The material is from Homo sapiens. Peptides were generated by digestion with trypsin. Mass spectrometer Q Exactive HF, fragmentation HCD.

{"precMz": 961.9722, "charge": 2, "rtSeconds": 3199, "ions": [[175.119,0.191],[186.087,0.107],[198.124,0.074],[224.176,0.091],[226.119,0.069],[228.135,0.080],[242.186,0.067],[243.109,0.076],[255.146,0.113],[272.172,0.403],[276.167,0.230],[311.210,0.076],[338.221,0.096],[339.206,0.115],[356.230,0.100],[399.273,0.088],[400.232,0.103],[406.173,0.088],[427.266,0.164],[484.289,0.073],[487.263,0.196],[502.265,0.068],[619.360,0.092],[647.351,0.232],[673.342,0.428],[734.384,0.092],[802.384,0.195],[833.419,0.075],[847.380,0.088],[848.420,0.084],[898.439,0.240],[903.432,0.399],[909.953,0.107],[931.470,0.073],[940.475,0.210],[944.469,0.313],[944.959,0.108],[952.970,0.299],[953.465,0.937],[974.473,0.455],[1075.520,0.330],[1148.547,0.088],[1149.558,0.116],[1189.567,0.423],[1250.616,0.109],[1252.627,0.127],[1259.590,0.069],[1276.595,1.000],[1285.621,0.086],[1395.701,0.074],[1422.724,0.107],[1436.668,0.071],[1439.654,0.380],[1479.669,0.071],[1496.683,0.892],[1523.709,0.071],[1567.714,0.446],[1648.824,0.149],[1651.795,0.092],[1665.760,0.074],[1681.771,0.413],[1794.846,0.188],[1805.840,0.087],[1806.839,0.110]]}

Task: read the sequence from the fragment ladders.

Precursor m/z = 961.9722, charge = 2+, neutral mass = 1921.930 Da.

y series from the C-terminal end, starting value H2O + H+ (19.018):
y1 175.119: +156.101 = R
y2 272.172: +97.053 = P
y3 400.232: +128.060 = Q
y4 487.263: +87.031 = S
y5 673.342: +186.079 = W
y6 802.384: +129.042 = E
y7 903.432: +101.048 = T
y8 974.473: +71.041 = A
y9 1075.520: +101.047 = T
y10 1189.567: +114.047 = N
y11 1276.595: +87.028 = S
y12 1439.654: +163.059 = Y
y13 1496.683: +57.029 = G
y14 1567.714: +71.031 = A
y15 1681.771: +114.057 = N
y16 1794.846: +113.075 = L/I
Final y -> MH+: 128.09 = K

b series, read from the N-terminus, beginning at a proton (1.007):
b2 242.186: +241.179 = a mass that would fit K + L/I
b3 356.230: +114.044 = N
b4 427.266: +71.036 = A
b5 484.289: +57.023 = G
b6 647.351: +163.062 = Y
b7 734.384: +87.033 = S
b8 848.420: +114.036 = N
b 1436.668: +588.248 = a gap (residues unknown)
b 1523.709: +87.041 = S
From the final b ion to the full peptide (MH+, water subtracted): 381.22 = a gap (residues unknown)

The match is KLNAGYSNTATEWSQPR (calculated mass 1921.928 Da). The ladders do not distinguish L from I.

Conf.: firm
Identified fragments:
y1: 175.119
internal NA: 186.087
internal QP-CO: 198.124
b2-H2O: 224.176
internal QP: 226.119
internal LN: 228.135
b2: 242.186
internal NAG: 243.109
y2-NH3: 255.146
y2: 272.172
b3-H2O: 338.221
b3-NH3: 339.206
b3: 356.230
a4: 399.273
y3: 400.232
internal NAGY: 406.173
b4: 427.266
b5: 484.289
y4: 487.263
a6: 619.360
b6: 647.351
y5: 673.342
b7: 734.384
y6: 802.384
b8: 848.420
y7: 903.432
b9-H2O: 931.470
precursor-H2O^2: 952.970
precursor-NH3^2: 953.465
y8: 974.473
y9: 1075.520
y10: 1189.567
b12: 1250.616
y11: 1276.595
b13: 1436.668
y12: 1439.654
y13-NH3: 1479.669
y13: 1496.683
b14: 1523.709
y14: 1567.714
y15: 1681.771
y16: 1794.846